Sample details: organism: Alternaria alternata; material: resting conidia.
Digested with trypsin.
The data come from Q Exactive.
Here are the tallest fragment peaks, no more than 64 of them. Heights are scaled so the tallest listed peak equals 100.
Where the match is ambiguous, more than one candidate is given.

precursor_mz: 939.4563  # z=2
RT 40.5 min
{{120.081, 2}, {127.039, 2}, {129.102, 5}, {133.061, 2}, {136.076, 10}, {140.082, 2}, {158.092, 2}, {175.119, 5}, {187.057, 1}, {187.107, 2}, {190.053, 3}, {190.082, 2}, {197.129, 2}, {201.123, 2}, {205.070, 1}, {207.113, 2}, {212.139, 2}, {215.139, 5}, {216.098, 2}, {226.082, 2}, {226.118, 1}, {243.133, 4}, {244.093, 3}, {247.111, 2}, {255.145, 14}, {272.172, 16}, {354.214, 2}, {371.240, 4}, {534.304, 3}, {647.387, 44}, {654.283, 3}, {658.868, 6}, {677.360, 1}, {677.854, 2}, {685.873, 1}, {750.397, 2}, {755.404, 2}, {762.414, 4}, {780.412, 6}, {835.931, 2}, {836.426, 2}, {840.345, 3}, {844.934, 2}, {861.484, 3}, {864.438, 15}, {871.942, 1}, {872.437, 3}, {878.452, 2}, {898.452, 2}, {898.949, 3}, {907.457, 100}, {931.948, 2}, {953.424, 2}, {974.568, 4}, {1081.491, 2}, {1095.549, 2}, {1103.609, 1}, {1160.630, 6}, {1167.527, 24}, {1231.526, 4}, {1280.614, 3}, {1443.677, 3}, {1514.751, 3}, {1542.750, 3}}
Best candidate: [+42.0106]-M[+15.9949]ENERGELVDLYVPR (confidence 0.99)
Mods: acetylation on the N-terminus and oxidation on M1; Molecular formula: C80H128N22O28S; Bonds covered: 13 of 14; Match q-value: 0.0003; Observed mass: 1876.898 Da
Fragment annotation: 136.076 imm Y, 158.092 y1-NH3+, 175.119 y1+, 190.053 b1+, 255.145 y2-NH3+, 272.172 y2+, 354.214 y3-NH3+, 371.240 y3+, 534.304 y4+, 647.387 y5+, 654.283 b5-CH4SO+, 658.868 y11++, 762.414 y6+, 780.412 y13++, 835.931 y14-H2O++, 836.426 y14-NH3++, 840.345 b7-CH4SO+, 844.934 y14++, 861.484 y7+, 907.457 parent-CH4SO++, 974.568 y8+, 1103.609 y9+, 1160.630 y10+, 1167.527 b10-CH4SO+, 1231.526 b10+, 1280.614 b11-CH4SO+, 1443.677 b12-CH4SO+, 1542.750 b13-CH4SO+